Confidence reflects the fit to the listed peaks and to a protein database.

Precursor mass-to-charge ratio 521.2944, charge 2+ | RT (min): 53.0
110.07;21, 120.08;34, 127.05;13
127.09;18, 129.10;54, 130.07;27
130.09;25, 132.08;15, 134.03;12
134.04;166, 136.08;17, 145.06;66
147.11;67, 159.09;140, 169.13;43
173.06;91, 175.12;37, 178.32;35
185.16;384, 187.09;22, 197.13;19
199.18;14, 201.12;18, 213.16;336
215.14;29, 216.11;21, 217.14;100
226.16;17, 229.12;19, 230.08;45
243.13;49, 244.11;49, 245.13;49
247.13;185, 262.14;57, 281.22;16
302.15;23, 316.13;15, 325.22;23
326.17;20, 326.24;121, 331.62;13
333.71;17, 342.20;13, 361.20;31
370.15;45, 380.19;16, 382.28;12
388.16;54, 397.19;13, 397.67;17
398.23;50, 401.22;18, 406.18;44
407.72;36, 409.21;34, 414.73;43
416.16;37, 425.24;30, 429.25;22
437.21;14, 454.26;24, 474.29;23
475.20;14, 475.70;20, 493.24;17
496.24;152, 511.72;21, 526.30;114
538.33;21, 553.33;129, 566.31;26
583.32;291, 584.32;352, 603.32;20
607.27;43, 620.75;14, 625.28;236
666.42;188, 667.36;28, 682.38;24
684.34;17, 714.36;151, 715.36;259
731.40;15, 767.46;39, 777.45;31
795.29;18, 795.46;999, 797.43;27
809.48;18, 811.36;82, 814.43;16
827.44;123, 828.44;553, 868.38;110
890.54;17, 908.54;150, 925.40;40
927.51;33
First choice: KPVEVIEID
Confidence in the match: 0.99
Modifications: none
Molecular formula: C47H80N10O16
Calculated monoisotopic mass: 1040.5754 Da
Mass error: -1.1 ppm
Matched intensity: 29%
Observed mass: 1040.574 Da
Residues the ladder does not order: K1-P2
Fragment ions:
m/z 134.04: y1
m/z 226.16: b2
m/z 229.12: y2-H2O
m/z 247.13: y2
m/z 325.22: b3
m/z 326.17: internal PVE
m/z 333.71: b6++
m/z 342.20: internal EVI
m/z 398.23: b7++
m/z 425.24: internal PVEV
m/z 454.26: b4
m/z 553.33: b5
m/z 666.42: b6
m/z 667.36: internal PVEVIE
m/z 767.46: a7
m/z 777.45: b7-H2O
m/z 795.46: b7
m/z 890.54: b8-H2O
m/z 908.54: b8

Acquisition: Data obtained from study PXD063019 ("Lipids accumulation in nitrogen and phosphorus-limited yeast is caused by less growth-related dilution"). Organisms in this study: Yarrowia lipolytica and Rhodotorula toruloides. Recorded for this sample: strain: IFO0880; material: cells; method: label-free data-dependent acquisition, Orbitrap Fusion Lumos. Peptides were produced with trypsin as the protease. The peptide ions were fragmented by HCD.